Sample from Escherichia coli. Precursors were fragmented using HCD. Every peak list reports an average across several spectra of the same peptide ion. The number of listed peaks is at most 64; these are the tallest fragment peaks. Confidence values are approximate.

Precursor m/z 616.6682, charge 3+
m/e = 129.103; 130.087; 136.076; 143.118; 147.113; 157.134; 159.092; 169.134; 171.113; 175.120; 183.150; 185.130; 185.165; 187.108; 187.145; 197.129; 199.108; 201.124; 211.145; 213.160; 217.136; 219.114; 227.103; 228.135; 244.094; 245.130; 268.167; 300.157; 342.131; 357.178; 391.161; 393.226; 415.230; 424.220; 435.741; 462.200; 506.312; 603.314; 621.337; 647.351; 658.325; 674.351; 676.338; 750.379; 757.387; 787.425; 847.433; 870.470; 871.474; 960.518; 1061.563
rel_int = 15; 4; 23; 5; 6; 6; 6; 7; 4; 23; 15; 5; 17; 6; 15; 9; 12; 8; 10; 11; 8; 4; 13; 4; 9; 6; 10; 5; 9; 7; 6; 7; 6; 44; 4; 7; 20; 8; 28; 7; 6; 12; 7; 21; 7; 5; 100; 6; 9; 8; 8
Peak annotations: {"175.120": "y1", "393.226": "y3", "506.312": "y4", "621.337": "y5", "750.379": "y6", "847.433": "y7", "424.220": "y7^2", "960.518": "y8", "1061.563": "y9", "213.160": "b2", "603.314": "b5", "674.351": "b6", "870.470": "b8-H2O", "185.165": "a2", "157.134": "AI-CO internal", "183.150": "LP-CO internal", "185.130": "AI internal", "199.108": "PE-CO internal", "211.145": "LP internal", "219.114": "FA internal", "227.103": "PE internal", "244.094": "DQ internal", "342.131": "PED internal", "357.178": "LDQ internal", "391.161": "DQF internal", "462.200": "DQFA internal"}
ID: VLDQFAITLPEDLFAR - 0.99
PTMs: none; Theoretical neutral mass: 1846.9829 Da; Protein match: Flavin prenyltransferase UbiX (ubiX, P0AG03); Protein's organism: Escherichia coli